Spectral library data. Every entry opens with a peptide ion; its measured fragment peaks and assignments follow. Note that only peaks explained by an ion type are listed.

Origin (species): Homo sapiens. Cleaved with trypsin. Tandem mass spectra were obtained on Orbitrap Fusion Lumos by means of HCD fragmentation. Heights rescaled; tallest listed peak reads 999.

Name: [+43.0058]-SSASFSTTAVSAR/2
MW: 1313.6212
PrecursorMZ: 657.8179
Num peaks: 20
120.081 87 Imm-F
175.119 137 y1
200.066 181 b2-H2O
246.156 49 y2
271.103 310 b3-H2O
289.114 185 b3
333.188 249 y3
358.135 341 b4-H2O
376.146 119 b4
432.256 137 y4
503.293 161 y5
505.204 138 b5-H2O
604.340 262 y6
705.388 359 y7
792.420 999 y8
939.488 639 y9
1008.509 64 y10-H2O
1026.519 738 y10
1097.557 86 y11
1184.587 42 y12
Estimated confidence: 85%

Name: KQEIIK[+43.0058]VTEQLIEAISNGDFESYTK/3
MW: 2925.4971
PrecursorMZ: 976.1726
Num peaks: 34
243.133 84 int(EI)
248.160 130 y2
258.108 84 int(QE)
314.170 109 int(IEA)
359.156 152 int(TEQ)
411.224 111 y3
472.240 117 int(TEQL)
498.255 306 y4
499.287 137 b4
611.843 74 b10-H2O^2+
612.370 257 b5
620.847 309 b10^2+
627.298 127 y5
677.390 282 b11^2+
766.444 94 b6-NH3
774.365 168 y6
783.471 106 b6
798.452 78 b13^2+
865.513 133 b7-NH3
882.539 276 b7
889.394 89 y7
946.413 339 y8
983.587 83 b8
1060.456 350 y9
1112.627 96 b9
1129.476 86 y10-H2O
1147.487 999 y10
1240.686 186 b10
1260.571 404 y11
1331.608 195 y12
1353.769 129 b11
1443.636 79 y13-NH3
1460.651 351 y13
1573.732 110 y14
Estimated confidence: 90%

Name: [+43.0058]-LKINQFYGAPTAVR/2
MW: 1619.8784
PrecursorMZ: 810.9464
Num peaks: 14
136.075 241 Imm-Y
175.119 221 y1
285.192 110 b2
398.276 157 b3
543.324 216 y5
671.382 312 y7
732.900 466 y13^2+
802.432 195 precursor-NH3^2+
834.445 585 y8
981.513 497 y9
1109.572 350 y10
1206.586 109 y11-NH3
1223.614 999 y11
1336.698 550 y12
Estimated confidence: 85%